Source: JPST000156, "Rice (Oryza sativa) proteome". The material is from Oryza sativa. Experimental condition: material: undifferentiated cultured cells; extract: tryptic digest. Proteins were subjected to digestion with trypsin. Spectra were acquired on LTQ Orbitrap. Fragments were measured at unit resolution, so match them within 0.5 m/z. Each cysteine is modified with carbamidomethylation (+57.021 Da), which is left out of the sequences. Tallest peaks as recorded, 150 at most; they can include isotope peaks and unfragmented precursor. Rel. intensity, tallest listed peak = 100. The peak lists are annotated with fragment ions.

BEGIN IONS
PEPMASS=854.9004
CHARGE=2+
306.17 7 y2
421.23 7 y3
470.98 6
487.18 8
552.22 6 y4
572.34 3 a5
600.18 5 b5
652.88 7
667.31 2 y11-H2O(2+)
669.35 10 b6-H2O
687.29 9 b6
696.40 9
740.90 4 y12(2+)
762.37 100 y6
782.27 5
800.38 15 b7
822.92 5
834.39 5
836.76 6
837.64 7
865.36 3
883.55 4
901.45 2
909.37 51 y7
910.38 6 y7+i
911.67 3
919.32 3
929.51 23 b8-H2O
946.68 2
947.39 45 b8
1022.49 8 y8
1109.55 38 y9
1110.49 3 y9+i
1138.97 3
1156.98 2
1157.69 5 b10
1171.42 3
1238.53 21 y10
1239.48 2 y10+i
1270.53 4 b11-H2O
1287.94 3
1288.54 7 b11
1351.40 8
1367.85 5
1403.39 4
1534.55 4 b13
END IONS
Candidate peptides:
* IDEIESLM[Oxidation]PIMDMR - very high
Modified residues: oxidation on M8
Molecular formula: C71H121N17O25S3
Mass error: -1.1 ppm
Intensity explained: 79%
Cleavages seen: 10 of 13
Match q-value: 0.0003
Observed mass: 1707.786 Da
Order not shown by the fragments: I1-D2, E3-I4, P9-I10